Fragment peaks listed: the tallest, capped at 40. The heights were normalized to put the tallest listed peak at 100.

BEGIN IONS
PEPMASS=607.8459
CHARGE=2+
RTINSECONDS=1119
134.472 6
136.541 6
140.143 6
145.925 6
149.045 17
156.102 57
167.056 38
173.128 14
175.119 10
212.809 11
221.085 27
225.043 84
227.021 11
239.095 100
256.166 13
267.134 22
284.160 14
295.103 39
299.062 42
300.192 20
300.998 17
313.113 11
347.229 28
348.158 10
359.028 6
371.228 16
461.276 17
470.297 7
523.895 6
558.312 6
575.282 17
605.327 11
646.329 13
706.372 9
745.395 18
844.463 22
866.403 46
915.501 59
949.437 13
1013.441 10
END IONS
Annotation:
mz,ion
175.119,y1
300.192,b2
371.228,b3
470.297,b4
558.312,y9²⁺
646.329,y5
745.395,y6
844.463,y7
915.501,y8
Sequence: VK(lac)AVVQQSQR
Confidence: good, 90%
Modifications: lactylation on K2
Molecular formula: C51H91N17O17
Monoisotopic mass: 1213.6779 Da
Explained intensity: 19%
Bond coverage: 6 of 9
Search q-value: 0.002
Observed mass: 1213.677 Da
Order taken from the database: Q6-Q9

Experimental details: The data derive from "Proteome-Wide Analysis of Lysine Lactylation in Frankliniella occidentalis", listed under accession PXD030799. Source species: Frankliniella sp. BIOUG14947-G11. The proteins underwent trypsin digestion. How were the spectra acquired? On Q Exactive HF, using HCD.